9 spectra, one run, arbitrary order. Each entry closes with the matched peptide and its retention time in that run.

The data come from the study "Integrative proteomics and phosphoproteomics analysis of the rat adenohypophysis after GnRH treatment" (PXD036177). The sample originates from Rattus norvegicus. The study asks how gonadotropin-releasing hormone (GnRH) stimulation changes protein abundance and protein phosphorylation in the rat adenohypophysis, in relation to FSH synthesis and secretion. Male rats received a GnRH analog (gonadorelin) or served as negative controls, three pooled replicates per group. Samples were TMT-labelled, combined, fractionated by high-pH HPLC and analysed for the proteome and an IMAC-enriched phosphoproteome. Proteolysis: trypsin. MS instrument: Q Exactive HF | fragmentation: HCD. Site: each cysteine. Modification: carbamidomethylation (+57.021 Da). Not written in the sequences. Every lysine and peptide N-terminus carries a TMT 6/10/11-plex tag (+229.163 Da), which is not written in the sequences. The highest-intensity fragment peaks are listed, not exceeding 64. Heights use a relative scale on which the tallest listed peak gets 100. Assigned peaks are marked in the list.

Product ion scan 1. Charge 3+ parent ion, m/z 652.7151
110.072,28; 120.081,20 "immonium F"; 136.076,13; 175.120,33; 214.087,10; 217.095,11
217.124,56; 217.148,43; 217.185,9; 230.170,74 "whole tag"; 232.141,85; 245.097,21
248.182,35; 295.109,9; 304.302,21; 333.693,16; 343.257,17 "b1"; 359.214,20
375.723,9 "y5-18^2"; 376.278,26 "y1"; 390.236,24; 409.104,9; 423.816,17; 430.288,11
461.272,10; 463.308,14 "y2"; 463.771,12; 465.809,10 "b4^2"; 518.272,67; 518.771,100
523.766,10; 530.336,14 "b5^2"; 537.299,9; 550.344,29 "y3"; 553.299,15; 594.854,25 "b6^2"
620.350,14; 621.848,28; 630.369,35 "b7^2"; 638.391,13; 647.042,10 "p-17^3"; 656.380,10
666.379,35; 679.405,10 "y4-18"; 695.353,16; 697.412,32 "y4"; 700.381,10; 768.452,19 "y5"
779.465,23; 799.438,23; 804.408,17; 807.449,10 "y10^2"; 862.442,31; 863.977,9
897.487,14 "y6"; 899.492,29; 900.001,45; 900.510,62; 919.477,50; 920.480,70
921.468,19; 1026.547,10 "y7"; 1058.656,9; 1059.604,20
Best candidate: IKTEEEAFSSK
Probability: 99%
tR = 32.4 min

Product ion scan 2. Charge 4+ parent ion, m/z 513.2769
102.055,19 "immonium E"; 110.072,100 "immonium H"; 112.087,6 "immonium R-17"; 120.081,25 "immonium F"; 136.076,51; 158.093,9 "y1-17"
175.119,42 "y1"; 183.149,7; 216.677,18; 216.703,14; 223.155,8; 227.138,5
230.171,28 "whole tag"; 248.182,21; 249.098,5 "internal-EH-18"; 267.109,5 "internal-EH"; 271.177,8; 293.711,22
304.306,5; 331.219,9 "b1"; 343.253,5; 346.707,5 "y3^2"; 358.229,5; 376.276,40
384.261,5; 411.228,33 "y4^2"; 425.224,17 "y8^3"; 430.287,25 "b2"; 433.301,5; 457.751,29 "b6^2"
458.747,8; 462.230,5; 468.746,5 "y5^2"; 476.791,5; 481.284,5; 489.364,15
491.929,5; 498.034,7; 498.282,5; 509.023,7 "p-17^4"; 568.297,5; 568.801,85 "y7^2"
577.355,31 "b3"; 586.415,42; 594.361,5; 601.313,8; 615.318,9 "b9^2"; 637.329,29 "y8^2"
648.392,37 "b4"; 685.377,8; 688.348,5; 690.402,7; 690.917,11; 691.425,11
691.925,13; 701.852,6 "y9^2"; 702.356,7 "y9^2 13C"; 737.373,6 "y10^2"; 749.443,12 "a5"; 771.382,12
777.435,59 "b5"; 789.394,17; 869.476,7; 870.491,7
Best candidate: TVFAEHISDECKR
Probability: 99%
tR = 26.5 min

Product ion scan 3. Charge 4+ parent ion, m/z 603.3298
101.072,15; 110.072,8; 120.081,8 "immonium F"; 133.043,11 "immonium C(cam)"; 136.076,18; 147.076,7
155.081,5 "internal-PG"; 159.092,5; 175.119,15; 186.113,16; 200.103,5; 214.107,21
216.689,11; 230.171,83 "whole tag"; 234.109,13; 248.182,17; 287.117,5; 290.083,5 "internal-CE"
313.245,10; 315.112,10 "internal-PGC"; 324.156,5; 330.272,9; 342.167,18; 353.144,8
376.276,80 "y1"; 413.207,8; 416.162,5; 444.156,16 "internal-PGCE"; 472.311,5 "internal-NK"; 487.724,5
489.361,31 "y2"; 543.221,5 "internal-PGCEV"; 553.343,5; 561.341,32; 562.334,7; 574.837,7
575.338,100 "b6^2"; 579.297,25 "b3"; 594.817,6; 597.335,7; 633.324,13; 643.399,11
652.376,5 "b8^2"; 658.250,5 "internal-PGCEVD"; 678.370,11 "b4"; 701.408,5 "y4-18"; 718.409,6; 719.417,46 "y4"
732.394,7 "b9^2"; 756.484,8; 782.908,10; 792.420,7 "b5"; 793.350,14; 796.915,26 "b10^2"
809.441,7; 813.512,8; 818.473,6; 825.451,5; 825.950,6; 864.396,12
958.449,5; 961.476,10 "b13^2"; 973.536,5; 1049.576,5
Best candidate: SFDVNKPGCEVDDLK
Probability: 99%
tR = 38.9 min

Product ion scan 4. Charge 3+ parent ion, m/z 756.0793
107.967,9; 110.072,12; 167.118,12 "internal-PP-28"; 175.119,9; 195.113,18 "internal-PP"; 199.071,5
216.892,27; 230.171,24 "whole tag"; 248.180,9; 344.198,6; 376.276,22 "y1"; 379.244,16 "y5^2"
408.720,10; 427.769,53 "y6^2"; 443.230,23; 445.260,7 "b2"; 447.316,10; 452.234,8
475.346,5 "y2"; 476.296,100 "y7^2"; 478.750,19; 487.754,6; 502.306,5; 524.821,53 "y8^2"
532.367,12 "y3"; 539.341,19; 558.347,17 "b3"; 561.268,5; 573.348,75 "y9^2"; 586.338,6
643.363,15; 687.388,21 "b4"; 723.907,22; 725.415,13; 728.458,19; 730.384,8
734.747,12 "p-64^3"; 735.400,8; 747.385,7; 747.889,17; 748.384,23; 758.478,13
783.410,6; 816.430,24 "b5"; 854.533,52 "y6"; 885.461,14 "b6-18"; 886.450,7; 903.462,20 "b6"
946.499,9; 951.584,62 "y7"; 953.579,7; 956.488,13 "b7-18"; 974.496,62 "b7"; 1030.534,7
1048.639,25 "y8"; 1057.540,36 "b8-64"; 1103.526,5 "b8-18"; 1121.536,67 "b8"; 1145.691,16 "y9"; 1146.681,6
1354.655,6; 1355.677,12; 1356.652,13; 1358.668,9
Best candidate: TNIEESAM(ox)PPPPPQGVK
Probability: 99%
tR = 32.1 min

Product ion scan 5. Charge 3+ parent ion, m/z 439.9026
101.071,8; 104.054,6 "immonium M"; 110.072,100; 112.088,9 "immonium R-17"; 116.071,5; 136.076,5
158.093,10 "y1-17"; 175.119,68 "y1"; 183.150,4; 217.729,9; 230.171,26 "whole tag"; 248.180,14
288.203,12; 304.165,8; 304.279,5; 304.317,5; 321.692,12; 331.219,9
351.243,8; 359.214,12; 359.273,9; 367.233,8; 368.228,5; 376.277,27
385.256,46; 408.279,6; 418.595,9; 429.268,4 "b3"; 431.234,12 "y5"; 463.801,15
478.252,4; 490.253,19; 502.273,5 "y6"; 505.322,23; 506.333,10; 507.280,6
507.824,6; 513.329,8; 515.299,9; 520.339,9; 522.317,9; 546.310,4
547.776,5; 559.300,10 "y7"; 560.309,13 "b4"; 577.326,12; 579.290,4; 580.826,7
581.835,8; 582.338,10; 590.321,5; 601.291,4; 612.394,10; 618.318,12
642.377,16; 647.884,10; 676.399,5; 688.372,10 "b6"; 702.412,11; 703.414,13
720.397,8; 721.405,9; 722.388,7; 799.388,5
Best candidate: AAGMAGAGAGAGAR
Probability: 99%
tR = 14.5 min

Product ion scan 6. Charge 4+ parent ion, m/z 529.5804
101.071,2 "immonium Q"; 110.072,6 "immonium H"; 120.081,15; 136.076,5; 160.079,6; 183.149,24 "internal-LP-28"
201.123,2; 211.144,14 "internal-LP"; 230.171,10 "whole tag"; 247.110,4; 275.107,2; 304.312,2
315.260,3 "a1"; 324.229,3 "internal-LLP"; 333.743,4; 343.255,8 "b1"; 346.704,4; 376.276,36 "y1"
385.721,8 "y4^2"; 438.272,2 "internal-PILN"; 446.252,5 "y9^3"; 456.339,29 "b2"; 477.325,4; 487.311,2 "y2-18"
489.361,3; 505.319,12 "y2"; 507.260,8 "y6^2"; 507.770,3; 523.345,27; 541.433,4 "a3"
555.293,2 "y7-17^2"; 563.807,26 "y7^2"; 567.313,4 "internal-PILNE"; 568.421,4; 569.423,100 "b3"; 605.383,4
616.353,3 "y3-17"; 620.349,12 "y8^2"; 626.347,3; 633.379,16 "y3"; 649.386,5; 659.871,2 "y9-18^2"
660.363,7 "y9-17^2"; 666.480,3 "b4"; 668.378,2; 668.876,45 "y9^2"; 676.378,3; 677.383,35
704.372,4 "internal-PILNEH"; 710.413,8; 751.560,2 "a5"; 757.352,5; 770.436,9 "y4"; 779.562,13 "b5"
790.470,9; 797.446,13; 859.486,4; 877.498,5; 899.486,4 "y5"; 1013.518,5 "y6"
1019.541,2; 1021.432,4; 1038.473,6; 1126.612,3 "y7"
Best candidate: ILLPLPILNEHQEK
Probability: 99%
tR = 50.9 min

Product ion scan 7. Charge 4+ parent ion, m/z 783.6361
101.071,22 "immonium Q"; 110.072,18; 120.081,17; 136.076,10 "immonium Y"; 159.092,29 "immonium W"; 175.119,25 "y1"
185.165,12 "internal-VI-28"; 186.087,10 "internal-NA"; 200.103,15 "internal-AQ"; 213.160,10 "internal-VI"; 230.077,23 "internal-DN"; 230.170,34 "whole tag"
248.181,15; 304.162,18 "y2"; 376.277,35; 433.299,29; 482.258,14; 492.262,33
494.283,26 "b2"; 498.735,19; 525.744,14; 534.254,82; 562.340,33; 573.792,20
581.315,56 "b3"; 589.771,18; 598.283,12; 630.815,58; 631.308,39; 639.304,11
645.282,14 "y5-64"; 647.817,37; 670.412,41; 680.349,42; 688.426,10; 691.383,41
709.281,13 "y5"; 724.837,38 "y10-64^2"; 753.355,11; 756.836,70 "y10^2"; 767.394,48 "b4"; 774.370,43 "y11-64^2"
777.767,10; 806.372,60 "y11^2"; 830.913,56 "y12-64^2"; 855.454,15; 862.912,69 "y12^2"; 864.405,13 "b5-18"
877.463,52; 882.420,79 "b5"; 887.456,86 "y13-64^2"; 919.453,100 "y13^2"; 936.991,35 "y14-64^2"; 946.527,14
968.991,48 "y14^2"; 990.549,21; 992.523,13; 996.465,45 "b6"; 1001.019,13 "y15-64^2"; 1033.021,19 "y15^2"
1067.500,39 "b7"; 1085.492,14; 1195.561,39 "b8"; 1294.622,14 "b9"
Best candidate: TYSWDNAQVILVGNKCDM(ox)EEER
Probability: 99%
Looks chimeric with: DHPYIQYNVLWEEGK/3 at m/z 783.75, with 376.277 y1; 433.299 y2; 482.258 b2; 562.340 y3; 691.383 y4; 855.454 b5; 877.463 y5; 990.549 y6
tR = 45.0 min

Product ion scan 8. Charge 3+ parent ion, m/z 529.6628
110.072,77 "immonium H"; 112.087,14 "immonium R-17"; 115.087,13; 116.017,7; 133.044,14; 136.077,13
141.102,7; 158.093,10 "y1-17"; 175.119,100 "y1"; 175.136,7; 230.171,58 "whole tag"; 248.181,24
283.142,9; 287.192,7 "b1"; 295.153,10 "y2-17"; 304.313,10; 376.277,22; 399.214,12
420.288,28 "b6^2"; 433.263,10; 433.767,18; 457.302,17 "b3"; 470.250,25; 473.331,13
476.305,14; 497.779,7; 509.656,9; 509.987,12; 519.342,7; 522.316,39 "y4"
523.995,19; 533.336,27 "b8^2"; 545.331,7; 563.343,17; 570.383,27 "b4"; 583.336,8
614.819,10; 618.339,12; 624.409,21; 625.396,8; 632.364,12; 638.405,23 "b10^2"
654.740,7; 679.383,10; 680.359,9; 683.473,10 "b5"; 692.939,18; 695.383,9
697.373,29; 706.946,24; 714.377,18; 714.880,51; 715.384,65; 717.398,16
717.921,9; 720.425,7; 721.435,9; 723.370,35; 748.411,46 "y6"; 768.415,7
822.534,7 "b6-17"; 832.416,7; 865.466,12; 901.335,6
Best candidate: GVALLRPEPLHR
Probability: 99%
tR = 29.8 min

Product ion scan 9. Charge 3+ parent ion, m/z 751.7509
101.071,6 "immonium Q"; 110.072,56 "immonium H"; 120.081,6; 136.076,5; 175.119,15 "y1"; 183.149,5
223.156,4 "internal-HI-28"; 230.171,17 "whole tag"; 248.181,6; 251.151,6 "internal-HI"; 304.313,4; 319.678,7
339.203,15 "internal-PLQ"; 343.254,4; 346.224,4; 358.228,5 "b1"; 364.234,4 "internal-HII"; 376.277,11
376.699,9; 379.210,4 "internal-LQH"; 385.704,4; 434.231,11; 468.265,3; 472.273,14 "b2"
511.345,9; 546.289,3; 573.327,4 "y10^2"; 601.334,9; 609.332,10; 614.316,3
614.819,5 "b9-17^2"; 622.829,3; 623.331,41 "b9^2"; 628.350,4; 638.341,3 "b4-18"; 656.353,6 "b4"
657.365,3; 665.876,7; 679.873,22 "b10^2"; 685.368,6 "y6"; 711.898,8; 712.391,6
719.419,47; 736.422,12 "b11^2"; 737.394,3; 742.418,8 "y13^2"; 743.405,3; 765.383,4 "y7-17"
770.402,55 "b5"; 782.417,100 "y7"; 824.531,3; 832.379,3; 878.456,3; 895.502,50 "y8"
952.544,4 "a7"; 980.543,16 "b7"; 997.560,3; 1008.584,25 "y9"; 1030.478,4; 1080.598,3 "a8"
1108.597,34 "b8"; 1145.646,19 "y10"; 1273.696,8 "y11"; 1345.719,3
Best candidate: QNPSNPLQHIIPGPNLER
Probability: 99%
tR = 42.9 min